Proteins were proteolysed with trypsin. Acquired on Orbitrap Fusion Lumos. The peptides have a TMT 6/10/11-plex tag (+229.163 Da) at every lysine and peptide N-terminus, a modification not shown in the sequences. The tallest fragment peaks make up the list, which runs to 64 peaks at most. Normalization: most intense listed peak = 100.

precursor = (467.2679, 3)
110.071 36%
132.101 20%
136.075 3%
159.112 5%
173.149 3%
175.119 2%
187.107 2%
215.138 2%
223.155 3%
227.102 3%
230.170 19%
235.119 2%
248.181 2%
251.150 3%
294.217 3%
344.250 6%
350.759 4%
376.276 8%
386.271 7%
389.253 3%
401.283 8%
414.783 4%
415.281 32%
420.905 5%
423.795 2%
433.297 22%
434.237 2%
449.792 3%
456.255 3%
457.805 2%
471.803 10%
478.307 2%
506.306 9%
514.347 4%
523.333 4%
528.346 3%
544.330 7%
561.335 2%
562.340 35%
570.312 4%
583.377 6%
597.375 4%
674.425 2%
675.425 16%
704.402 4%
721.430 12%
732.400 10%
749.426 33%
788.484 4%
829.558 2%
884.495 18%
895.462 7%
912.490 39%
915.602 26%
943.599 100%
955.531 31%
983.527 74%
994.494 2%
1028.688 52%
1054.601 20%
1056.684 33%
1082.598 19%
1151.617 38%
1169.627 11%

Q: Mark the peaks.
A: 132.101: y1 +L; 386.271: b1 +R; 523.333: b2 +H; 749.426: b4 +PE; 912.490: b5 +Y; 983.527: b6 +A; 1082.598: b7 +V; 1169.627: b8 +S; 506.306: b2-NH3; 732.400: b4-NH3; 895.462: b5-NH3; 1151.617: b8-H2O; 721.430: a4; 884.495: a5; 955.531: a6; 1054.601: a7; 110.071: immonium H; 136.075: immonium Y; 230.170: tag ion

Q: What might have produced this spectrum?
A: RHPEYAVSVL, 99%